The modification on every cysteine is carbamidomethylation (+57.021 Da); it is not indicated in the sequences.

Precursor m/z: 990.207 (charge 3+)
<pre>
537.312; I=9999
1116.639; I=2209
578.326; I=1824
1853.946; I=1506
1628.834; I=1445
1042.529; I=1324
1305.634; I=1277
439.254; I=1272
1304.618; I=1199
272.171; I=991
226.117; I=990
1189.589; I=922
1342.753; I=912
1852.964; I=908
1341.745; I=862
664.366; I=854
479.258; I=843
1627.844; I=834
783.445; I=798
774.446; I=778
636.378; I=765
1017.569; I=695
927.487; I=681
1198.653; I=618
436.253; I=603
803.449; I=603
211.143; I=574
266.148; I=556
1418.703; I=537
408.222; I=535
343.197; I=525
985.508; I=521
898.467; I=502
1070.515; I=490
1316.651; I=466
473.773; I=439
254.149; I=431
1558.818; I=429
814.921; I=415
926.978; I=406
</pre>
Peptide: LSAAPVPPAAAAVPGAPLLDFGSDFVPPAPR
Estimated probability: 90%
Modified residues: none; Formula: C139H214N34O38; Matched intensity: 76%; Cleavages seen: 13 of 30; Protein match: Reticulon (RTN4, A0A8C0T863); Protein's organism: Canis lupus; Measured neutral mass: 2967.599 Da
Peak assignments:
PL internal 211.143
PGA internal 226.117
b_3-H2O 254.149
PPA internal 266.148
y_2 272.171
b_4 343.197
PPAAA internal 408.222
PGAPL internal 436.253
PLLD internal 439.254
PPAAAA internal 479.258
y_5 537.312
b_7 636.378
y_7 783.445
y_8 898.467
y_18++ 926.978
y_18++ isotope 927.487
y_9 985.508
b_12 1017.569
y_10 1042.529
b_13 1116.639
y_11 1189.589
y_12 1304.618
b_16 1341.745
b_16 isotope 1342.753
y_15 1627.844
y_15 isotope 1628.834
y_18 1852.964

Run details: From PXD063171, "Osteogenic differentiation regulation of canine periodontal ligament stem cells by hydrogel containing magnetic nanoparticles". Sample species: Canis lupus lupus. Conditions of this sample: material: periodontal ligament stem cells. The peptides come from proteins digested with trypsin. Source instrument: Q Exactive.